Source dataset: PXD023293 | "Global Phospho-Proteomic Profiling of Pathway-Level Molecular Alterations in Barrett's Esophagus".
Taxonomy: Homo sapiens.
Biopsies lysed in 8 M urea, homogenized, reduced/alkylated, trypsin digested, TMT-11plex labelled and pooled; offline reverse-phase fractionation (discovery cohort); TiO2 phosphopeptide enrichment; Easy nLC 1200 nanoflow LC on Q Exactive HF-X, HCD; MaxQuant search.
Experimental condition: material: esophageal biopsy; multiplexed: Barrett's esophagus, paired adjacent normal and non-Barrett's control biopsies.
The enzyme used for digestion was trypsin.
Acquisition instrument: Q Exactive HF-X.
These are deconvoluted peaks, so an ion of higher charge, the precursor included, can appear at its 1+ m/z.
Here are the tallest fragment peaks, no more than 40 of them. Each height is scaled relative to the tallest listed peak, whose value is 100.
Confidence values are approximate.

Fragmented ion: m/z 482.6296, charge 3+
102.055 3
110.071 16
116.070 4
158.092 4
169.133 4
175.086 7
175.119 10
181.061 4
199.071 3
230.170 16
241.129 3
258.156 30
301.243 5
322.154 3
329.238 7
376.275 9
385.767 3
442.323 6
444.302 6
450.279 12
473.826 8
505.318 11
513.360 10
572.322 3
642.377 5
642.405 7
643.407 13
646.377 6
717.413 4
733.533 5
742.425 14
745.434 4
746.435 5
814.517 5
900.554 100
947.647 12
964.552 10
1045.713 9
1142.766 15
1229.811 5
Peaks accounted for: [(376.275, "y1 +K(tmt)"), (733.533, "y2 +K(tmt)"), (473.826, "y4++ +NV"), (1045.713, "y5 +V"), (1142.766, "y6 +P"), (199.071, "b2-H2O"), (102.055, "a1"), (230.170, "whole tag")]
Candidates:
- (ac)-SSSPVNVK(tmt)K(tmt) | very likely, 90%
PTMs: acetylation on the N-terminus, a TMT 6/10/11-plex tag on K8 and a TMT 6/10/11-plex tag on K9; Molecular formula: C58[13C]8H114N14[15N]2O19; Calculated monoisotopic mass: 1444.8655 Da; Precursor mass error: +1.0 ppm; Bond coverage: 5 of 8; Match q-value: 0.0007; Protein: Heterogeneous nuclear ribonucleoprotein U (HNRNPU, Q00839); Location: 2-10; Taxon: Homo sapiens; Order not shown by the fragments: S1-S3, N6-V7